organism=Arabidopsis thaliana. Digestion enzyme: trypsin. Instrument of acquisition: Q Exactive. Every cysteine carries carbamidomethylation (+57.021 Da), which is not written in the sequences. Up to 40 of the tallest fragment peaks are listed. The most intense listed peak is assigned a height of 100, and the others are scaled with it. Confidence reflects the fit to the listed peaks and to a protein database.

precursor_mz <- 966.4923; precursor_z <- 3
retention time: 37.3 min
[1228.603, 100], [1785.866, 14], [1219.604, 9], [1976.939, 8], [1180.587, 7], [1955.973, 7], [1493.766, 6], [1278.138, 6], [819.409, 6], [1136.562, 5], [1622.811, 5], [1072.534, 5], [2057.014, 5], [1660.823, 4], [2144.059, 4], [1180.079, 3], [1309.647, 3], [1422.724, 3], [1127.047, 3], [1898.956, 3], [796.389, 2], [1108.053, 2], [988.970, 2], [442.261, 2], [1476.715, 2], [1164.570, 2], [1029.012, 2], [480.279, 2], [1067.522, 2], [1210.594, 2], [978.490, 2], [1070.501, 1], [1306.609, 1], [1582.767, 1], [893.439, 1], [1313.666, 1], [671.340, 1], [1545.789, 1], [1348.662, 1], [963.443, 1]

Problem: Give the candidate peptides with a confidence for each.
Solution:
1. VTAAVPSGASTGIYEALELRDGGSDYLGK | 99%

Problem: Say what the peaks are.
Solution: y4 = 480.279; y8 = 796.389; y10 = 1067.522; y11 = 1180.587; y12 = 1309.647; y13 = 1422.724; y14 = 1493.766; y15 = 1622.811; y16 = 1785.866; y16^2 = 893.439; y17 = 1898.956; y18 = 1955.973; y18^2 = 978.490; y19 = 2057.014; y19^2 = 1029.012; y20 = 2144.059; y20^2 = 1072.534; y21^2 = 1108.053; y22^2 = 1136.562; y23^2 = 1180.079; y24^2 = 1228.603; y25^2 = 1278.138; y26^2 = 1313.666; b5 = 442.261; y24-18^2 = 1219.604

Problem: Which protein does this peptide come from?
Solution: Bifunctional enolase 2/transcriptional activator (ENO2, P25696), residues 33 to 61; it is shared, with other genes numbering 2.

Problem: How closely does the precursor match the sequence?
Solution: The calculated m/z is 966.4891, so the error is +3.3 ppm.

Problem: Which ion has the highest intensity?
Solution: m/z 1228.603 is due to y24^2, that is, the last 24 residues (PSGASTGIYEALELRDGGSDYLGK), charge 2+.

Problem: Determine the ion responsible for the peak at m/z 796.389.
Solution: Ion y8 is the peak at m/z 796.389: the last 8 residues (GGSDYLGK), charge 1+.